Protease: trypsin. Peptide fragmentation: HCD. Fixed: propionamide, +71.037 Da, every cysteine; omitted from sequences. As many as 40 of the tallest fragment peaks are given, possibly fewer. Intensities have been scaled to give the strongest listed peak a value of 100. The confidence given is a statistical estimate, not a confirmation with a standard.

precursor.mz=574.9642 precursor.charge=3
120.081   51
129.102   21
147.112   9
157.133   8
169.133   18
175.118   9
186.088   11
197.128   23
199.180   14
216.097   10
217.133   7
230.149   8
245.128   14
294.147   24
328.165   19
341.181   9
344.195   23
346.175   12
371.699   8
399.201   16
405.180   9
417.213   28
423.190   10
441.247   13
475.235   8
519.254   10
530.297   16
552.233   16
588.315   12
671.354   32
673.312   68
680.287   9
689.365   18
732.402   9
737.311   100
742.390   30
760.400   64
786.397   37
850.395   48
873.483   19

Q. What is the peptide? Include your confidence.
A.
#1 PVFPFTAIIGQEEM(+15.99)K | very high, 99%

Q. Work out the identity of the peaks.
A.
mz,ion
120.08,immonium F
129.10,y1-H2O
147.11,y1
169.13,a2
186.09,int(GQ)
197.13,b2
217.13,int(FP-CO)
230.15,y2-CH4SO
245.13,int(FP)
294.15,y2
328.17,int(PFT-H2O)
344.20,b3
346.18,int(PFT)
405.18,y3-H2O
417.21,int(PFTA)
423.19,y3
441.25,b4
530.30,int(PFTAI)
552.23,y4
588.32,b5
671.35,b6-H2O
673.31,y6-CH4SO
680.29,y5
689.37,b6
732.40,a7
737.31,y6
742.39,b7-H2O
760.40,b7
786.40,y7-CH4SO
850.40,y7
873.48,b8